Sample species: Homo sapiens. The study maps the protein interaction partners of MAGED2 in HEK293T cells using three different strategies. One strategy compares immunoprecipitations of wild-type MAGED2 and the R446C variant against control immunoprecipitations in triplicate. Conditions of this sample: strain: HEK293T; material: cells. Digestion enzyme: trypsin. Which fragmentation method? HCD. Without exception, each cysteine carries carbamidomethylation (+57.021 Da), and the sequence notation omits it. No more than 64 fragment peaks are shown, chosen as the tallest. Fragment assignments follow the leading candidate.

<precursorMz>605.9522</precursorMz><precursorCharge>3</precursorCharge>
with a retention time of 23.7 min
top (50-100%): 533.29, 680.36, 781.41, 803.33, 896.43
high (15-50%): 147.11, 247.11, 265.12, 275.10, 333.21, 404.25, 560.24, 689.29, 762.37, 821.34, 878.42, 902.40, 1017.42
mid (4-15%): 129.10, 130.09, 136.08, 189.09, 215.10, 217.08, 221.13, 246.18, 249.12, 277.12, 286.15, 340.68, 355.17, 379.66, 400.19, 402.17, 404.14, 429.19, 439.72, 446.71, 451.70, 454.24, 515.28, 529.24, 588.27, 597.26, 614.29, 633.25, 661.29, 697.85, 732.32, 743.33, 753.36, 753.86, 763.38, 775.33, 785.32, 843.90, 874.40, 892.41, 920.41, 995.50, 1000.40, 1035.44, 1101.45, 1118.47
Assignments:
* 129.10 = y1-H2O
* 130.09 = y1-NH3
* 136.08 = Imm-Y
* 147.11 = y1
* 189.09 = internal DT-CO
* 215.10 = internal VD
* 217.08 = internal DT
* 221.13 = internal TF-CO
* 246.18 = y2
* 249.12 = internal TF
* 265.12 = a2
* 275.10 = b2-H2O
* 277.12 = internal FE
* 286.15 = internal ER
* 333.21 = y3
* 340.68 = y6++
* 400.19 = internal REN
* 402.17 = b6-H2O++
* 404.14 = b3-H2O
* 404.25 = y4
* 439.72 = y8-H2O++
* 451.70 = b7-H2O++
* 515.28 = y5-H2O
* 529.24 = internal EREN
* 533.29 = y5
* 560.24 = b4-H2O
* 680.36 = y6
* 689.29 = b5-H2O
* 697.85 = y12++
* 753.36 = y13-H2O++
* 753.86 = y13-H2O++ isotope
* 762.37 = y13++
* 781.41 = y7
* 803.33 = b6-H2O
* 821.34 = b6
* 843.90 = y14++
* 878.42 = y8-H2O
* 892.41 = a7
* 896.43 = y8
* 902.40 = b7-H2O
* 920.41 = b7
* 995.50 = y9
* 1017.42 = b8-H2O
* 1035.44 = b8
* 1118.47 = b9-H2O
Peptide: EYERENVDTFEASVK 0.99
Modifications: none
Formula: C78H118N20O30
Calculated monoisotopic mass: 1814.8323 Da
Precursor error: +1.4 ppm
Protein: Serine/threonine-protein kinase PRP4 homolog (PRP4K, Q13523)
Position in protein: 594-608
Protein's organism: Homo sapiens
Order not fixed by the main ion series: R4-N6